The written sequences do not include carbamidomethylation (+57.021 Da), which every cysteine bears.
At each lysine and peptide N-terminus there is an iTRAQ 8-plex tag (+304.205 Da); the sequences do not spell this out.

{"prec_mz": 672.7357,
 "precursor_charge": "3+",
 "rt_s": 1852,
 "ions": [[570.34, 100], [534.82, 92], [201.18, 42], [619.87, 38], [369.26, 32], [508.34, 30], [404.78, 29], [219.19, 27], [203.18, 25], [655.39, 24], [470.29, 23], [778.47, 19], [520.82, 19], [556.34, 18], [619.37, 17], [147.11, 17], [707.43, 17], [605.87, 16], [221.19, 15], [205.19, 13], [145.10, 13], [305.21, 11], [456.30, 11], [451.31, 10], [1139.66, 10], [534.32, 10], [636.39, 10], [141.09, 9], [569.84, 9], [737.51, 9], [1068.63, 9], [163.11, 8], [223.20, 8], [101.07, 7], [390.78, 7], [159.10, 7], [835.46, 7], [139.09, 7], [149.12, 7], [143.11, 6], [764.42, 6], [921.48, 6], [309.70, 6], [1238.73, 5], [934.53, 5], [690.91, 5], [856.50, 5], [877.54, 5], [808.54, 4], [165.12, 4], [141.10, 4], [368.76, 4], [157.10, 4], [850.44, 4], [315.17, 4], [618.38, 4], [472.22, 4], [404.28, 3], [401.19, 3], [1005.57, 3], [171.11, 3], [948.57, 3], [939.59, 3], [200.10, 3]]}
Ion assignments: y1 +K 451.31, y2 +G 508.34, y3 +Q 636.39, y4 +A 707.43, y5 +A 778.47, y6 +V 877.54, y7 +A 948.57, b1 +K 737.51, b1(2+) 369.26, b2 +A 808.54, b2(2+) 404.78, b3 +M 939.59, b3(2+) 470.29, b4 +E 1068.63, b4(2+) 534.82, b5 +A 1139.66, b5(2+) 570.34, b6 +V 1238.73, b6(2+) 619.87, b7(2+) +A 655.39, b8(2+) +A 690.91, y3-H2O 618.38, y3-NH3 619.37, AV internal 171.11, AQ internal 200.10, imm Q 101.07, cleaved tag 305.21
Rank 1: KAMEAVAAQGK
Match confidence: 0.99
PTMs: only the fixed ones | Theoretical neutral mass: 2015.1966 Da | Precursor mass error: -5.6 ppm | Matched intensity: 59% | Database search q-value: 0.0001 | Measured neutral mass: 2015.185 Da

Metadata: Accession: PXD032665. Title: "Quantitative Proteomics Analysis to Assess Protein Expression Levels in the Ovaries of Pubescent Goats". The sample was sourced from Capra hircus. The sample: strain: Anhui white goat; material: ovary; itraq mix: prepubertal and pubertal ovaries. The digest was prepared with trypsin. Measured on Q Exactive HF.